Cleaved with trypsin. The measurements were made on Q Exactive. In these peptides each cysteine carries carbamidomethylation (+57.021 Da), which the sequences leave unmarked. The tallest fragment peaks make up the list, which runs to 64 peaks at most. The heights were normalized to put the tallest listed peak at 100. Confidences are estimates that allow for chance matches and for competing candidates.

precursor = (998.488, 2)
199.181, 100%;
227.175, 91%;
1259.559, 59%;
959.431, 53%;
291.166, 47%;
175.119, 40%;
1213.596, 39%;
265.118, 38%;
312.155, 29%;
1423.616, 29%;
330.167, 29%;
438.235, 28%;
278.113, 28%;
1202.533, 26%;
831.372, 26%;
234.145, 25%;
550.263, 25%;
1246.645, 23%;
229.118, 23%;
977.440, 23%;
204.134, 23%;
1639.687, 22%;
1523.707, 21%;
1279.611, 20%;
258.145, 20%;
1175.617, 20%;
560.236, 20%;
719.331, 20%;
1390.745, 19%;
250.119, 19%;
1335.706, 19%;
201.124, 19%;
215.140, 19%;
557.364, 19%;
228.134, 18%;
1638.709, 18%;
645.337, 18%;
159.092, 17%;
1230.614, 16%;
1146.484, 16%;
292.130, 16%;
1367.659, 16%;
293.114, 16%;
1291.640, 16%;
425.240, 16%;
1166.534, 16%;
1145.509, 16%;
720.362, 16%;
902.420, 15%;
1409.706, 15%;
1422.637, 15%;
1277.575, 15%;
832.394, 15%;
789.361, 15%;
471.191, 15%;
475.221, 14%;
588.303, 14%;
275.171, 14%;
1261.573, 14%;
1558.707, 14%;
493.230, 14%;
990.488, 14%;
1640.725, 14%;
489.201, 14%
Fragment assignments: no ion series assigned
ID: unknown